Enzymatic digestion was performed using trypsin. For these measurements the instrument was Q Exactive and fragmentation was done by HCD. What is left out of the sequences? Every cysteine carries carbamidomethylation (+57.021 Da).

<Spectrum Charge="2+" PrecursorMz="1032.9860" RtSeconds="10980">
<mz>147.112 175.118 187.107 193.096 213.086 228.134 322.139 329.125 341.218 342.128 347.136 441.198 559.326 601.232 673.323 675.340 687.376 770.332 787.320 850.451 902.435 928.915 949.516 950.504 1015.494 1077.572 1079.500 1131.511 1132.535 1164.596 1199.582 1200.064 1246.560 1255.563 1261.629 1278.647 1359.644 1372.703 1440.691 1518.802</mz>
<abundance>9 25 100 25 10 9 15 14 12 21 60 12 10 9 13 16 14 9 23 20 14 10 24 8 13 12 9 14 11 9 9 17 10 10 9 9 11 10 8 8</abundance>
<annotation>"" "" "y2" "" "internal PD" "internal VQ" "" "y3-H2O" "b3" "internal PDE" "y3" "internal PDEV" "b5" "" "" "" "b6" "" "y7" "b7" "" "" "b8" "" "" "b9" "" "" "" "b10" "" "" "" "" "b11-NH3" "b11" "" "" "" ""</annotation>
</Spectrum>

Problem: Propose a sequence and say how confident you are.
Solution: VLQAFQYVQSNPDEVCPA
Match confidence: secure

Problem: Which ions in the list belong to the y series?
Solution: y2, y3 and y7.